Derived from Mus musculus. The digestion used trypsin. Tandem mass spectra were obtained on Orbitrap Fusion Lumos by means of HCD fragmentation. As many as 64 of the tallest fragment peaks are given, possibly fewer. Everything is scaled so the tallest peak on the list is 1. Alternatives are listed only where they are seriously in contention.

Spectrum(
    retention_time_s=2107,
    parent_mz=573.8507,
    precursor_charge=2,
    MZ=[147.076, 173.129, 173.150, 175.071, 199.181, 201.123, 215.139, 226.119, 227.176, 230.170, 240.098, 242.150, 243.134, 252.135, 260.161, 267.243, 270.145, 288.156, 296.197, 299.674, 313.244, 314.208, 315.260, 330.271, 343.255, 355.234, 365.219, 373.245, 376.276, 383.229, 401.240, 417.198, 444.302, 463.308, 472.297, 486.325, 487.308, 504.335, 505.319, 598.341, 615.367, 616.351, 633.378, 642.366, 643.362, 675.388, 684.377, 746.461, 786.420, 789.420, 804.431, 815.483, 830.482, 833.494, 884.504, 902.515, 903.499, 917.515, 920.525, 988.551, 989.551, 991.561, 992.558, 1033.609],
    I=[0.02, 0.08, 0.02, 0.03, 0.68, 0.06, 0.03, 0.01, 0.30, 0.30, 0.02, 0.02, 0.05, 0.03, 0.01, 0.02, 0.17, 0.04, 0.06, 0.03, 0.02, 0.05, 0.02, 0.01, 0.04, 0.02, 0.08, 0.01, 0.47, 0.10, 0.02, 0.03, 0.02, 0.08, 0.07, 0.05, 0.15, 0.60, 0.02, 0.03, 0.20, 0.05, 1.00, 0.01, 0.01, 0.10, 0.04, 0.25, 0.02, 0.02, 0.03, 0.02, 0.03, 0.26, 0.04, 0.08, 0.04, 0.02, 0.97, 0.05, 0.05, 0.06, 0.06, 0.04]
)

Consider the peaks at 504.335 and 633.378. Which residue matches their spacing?
Taking the difference yields 129.043, in agreement with glutamate (E), residue mass 129.043.

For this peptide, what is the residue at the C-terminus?
Lysine, written K.

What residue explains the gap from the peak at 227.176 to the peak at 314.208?
With a residue mass of 87.032, serine (S) matches the gap of 87.032.

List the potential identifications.
IISSIEQK(+229.16) (high)

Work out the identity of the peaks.
int. SS-CO at 147.08 | int. IS-CO at 173.13 | int. SS at 175.07 | a2 at 199.18 | int. IS at 201.12 | int. IE-CO at 215.14 | b2 at 227.18 | cleaved tag at 230.17 | int. IE at 243.13 | int. ISS-H2O at 270.15 | int. ISS at 288.16 | b3-H2O at 296.20 | b3 at 314.21 | y4-NH3^2 at 365.22 | a4 at 373.25 | y1 at 376.28 | b4-H2O at 383.23 | b4 at 401.24 | int. SSIE at 417.20 | y2-H2O at 486.33 | y2-NH3 at 487.31 | y2 at 504.34 | y3-H2O at 615.37 | y3-NH3 at 616.35 | y3 at 633.38 | b6 at 643.36 | y4 at 746.46 | y5-H2O at 815.48 | y5 at 833.49 | y6-H2O at 902.52 | y6-NH3 at 903.50 | y6 at 920.53 | y7 at 1033.61

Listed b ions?
b2, b3, b4 and b6.

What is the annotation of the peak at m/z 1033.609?
The annotation at m/z 1033.609 is y7, which stands for the last 7 residues (ISSIEQK), charge 1+.

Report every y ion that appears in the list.
y1, y2, y3, y4, y5, y6 and y7.